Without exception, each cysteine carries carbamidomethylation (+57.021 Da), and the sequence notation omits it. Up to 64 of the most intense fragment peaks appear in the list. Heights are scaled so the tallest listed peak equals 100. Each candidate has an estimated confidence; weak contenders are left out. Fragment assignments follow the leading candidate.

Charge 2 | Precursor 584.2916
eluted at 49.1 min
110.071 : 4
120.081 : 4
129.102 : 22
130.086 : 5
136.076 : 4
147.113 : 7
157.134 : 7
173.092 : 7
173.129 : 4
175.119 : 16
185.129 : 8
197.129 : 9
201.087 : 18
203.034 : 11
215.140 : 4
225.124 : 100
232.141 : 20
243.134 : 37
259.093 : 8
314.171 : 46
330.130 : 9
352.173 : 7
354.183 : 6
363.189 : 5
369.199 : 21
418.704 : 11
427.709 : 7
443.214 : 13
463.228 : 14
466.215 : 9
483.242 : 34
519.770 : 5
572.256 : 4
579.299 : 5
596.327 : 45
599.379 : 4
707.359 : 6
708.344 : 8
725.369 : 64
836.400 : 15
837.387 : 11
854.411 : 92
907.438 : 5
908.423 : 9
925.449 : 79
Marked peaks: 110.07 -> Imm-H | 157.13 -> LA-CO internal | 173.09 -> AE-CO internal | 175.12 -> y1 | 185.13 -> LA internal | 201.09 -> AE internal | 215.14 -> a2 | 225.12 -> b2-H2O | 232.14 -> y2 | 243.13 -> b2 | 259.09 -> EE internal | 314.17 -> b3 | 330.13 -> AEE internal | 352.17 -> y3-NH3 | 354.18 -> y6-H2O++ | 363.19 -> y6++ | 369.20 -> y3 | 418.70 -> y7-H2O++ | 427.71 -> y7++ | 443.21 -> b4 | 463.23 -> y8++ | 466.22 -> y4-NH3 | 483.24 -> y4 | 519.77 -> y9++ | 572.26 -> b5 | 579.30 -> y5-NH3 | 596.33 -> y5 | 707.36 -> y6-H2O | 708.34 -> y6-NH3 | 725.37 -> y6 | 836.40 -> y7-H2O | 837.39 -> y7-NH3 | 854.41 -> y7 | 907.44 -> y8-H2O | 908.42 -> y8-NH3 | 925.45 -> y8
Candidate: (+42.01)-SLAEELNHGR
Estimated probability: 0.99
Modified residues: acetylation on the N-terminus | Mass error: +0.6 ppm | Matched intensity: 91% | From protein: Fetal and adult testis-expressed transcript protein (FATE1, Q969F0) | Location: 15-24 | Measured neutral mass: 1166.569 Da

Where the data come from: The specimen is from Homo sapiens. Conditions of this sample: clinical group: histologically normal; time: adult; material: testis; extract: basic reversed-phase peptide fractionation; method: basic reversed-phase fractionation, LTQ Orbitrap Elite; fraction: 21. Ion dissociation was performed by HCD.